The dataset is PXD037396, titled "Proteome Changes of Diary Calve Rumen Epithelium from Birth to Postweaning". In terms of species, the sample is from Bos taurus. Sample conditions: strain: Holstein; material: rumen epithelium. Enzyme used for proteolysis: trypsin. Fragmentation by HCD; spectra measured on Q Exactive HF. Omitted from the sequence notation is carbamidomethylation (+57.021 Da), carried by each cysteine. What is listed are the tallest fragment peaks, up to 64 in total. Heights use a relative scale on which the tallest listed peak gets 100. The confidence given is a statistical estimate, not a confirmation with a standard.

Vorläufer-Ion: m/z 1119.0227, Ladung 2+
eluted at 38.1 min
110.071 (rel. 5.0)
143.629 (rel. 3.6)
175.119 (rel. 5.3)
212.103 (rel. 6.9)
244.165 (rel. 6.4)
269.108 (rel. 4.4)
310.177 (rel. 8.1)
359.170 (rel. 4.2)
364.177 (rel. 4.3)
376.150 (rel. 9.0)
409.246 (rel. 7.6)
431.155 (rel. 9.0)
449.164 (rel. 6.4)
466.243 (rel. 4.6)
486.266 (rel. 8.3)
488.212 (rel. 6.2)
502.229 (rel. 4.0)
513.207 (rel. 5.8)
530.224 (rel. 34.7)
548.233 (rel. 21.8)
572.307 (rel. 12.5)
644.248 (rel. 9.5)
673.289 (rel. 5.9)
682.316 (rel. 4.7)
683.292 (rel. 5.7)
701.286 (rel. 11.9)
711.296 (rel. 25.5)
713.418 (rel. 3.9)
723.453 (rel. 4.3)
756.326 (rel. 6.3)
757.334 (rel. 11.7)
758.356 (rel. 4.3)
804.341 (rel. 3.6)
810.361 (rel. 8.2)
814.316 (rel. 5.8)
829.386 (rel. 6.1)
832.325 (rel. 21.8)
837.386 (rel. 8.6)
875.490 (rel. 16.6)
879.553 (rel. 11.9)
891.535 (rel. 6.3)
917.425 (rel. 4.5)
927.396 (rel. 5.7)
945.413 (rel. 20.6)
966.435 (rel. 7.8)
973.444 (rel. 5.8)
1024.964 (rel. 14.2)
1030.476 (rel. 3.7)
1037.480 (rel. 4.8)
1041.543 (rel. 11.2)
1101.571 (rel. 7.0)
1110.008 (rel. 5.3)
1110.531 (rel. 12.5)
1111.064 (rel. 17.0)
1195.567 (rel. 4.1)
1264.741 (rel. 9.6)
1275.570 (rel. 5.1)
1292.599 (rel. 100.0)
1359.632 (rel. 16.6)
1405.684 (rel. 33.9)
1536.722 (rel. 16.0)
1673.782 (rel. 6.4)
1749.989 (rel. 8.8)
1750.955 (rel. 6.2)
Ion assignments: 175.119 y1 +R, 466.243 y4 +YAG, 682.316 y6 +SE, 829.386 y7 +F, 966.435 y8 +H, 1037.480 y9 +A, 1292.599 y12 +PSA, 1405.684 y13 +L, 1536.722 y14 +M, 1673.782 y15 +H, 837.386 y15²⁺, 1024.964 y18²⁺ +PYD, 701.286 b6, 832.325 b7 +M, 945.413 b8 +L, 1275.570 y12-NH3, 814.316 b7-H2O, 927.396 b8-H2O, 673.289 a6, 1110.008 parent-H2O²⁺, 269.108 internal HM, 376.150 internal PYD, 513.207 internal PYDH, 644.248 internal PYDHM, 757.334 internal PYDHML, 110.071 imm(H)
Sequence: TSPYDHMLPSAAHFSEYAGR
Confidence in the match: 0.90
Elemental formula: C99H141N27O31S
Mass error: +13.4 ppm
Matched intensity: 49%
Cleavages seen: 11 of 19
Protein: Sulfurtransferase (MPST, A0A3Q1M9D2)
Residues: 351-370
Protein's organism: Bos taurus
Observed mass: 2236.031 Da
Order not fixed by the main ion series: T1-S2, P3-D5, P9-A11, S15-E16, Y17-G19